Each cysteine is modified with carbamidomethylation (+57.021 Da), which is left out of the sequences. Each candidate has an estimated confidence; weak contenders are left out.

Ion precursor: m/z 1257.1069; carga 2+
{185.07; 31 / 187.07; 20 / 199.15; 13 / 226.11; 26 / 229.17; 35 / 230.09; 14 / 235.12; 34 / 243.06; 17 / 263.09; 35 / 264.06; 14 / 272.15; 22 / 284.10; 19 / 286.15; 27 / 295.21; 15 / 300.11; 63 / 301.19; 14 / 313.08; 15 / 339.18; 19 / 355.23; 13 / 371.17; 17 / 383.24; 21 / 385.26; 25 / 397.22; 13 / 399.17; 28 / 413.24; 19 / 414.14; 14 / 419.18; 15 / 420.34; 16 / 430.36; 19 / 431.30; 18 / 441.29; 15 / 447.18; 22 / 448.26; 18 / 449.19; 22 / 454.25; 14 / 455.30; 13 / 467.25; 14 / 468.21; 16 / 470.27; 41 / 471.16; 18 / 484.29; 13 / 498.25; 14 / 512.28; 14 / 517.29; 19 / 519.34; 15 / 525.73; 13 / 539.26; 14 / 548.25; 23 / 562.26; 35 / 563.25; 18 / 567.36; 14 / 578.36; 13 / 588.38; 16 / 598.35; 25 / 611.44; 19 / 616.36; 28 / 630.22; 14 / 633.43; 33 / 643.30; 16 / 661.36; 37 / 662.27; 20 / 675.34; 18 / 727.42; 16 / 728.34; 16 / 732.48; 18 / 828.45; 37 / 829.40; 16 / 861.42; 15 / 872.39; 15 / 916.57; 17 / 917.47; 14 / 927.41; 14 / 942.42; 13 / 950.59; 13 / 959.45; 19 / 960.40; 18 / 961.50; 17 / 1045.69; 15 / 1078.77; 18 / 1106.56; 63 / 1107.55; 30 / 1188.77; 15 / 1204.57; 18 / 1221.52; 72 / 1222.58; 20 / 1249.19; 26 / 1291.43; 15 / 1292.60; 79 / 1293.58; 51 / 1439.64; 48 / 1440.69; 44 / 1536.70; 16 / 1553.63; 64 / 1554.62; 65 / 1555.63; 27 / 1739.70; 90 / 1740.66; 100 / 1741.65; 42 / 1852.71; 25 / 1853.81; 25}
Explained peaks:
1740.66 y14 M+1
1739.70 y14
1292.60 y11
1221.52 y10
1554.62 y13 M+1
1553.63 y13
1106.56 y9
1293.58 y11 M+1
1439.64 y12
1440.69 y12 M+1
470.27 y4
661.36 b6
828.45 y7
263.09 b2
235.12 a2
185.07 y1
1107.55 y9 M+1
286.15 y2
1852.71 y15
598.35 y5
1853.81 y15 M+1
548.25 b5
383.24 y3
1222.58 y10 M+1
662.27 b6 M+1
611.44 y10^2
959.45 y8
471.16 y4 M+1
1204.57 b10-NH3
1536.70 b13-H2O
829.40 y7 M+1
643.30 b6-H2O
727.42 y6
419.18 b4
942.42 y8-NH3 or b8-H2O
Proposed sequence: YVVGELIWNFADFMTEQSPTR(+10.01) [firm, 99%]
Mods: a heavy SILAC label on R21
Formula: C109[13C]6H167N23[15N]4O34S
Monoisotopic mass: 2512.1972 Da
Mass error: +0.8 ppm
Intensity explained: 51%
Backbone bonds with an ion: 18 of 20
Organism: Homo sapiens
Precursor neutral mass: 2512.199 Da
Stretches of unproven order: Y1-V2, V3-G4

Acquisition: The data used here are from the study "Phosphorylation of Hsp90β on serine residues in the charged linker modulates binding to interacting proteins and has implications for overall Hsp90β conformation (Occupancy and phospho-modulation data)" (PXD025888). The sample derives from Homo sapiens. Data acquired on Orbitrap Fusion. MS2 resolution: low (0.5 m/z tolerance).